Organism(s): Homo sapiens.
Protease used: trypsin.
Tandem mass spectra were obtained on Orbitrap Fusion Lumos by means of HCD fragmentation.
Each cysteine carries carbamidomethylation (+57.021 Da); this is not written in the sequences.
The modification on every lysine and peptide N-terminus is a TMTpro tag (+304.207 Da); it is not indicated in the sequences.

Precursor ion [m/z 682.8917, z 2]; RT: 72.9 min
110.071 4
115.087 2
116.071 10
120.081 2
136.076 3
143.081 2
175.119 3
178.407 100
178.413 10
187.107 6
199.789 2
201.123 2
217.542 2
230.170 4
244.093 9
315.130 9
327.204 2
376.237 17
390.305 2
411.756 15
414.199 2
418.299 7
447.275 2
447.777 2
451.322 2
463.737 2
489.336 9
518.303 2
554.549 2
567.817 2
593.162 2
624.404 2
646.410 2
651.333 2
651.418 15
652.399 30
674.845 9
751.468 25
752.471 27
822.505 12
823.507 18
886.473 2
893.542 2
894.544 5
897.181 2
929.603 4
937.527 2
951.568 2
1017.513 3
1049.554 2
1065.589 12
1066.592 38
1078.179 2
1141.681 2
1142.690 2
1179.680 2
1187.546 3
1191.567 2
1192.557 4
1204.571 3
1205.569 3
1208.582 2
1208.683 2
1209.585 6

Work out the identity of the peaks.
y1 at 116.071; y2 at 187.107; b1 at 418.299; b2 at 489.336; b3 at 652.399; b4 at 751.468; b5 at 822.505; b6 at 893.542; b8 at 1065.589; a1 at 390.305; a3 at 624.404; internal AGD at 244.093; internal AAGD at 315.130; Imm-Y at 136.076

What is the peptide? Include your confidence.
LAYVAAGDLAP
Confidence in the match: 99%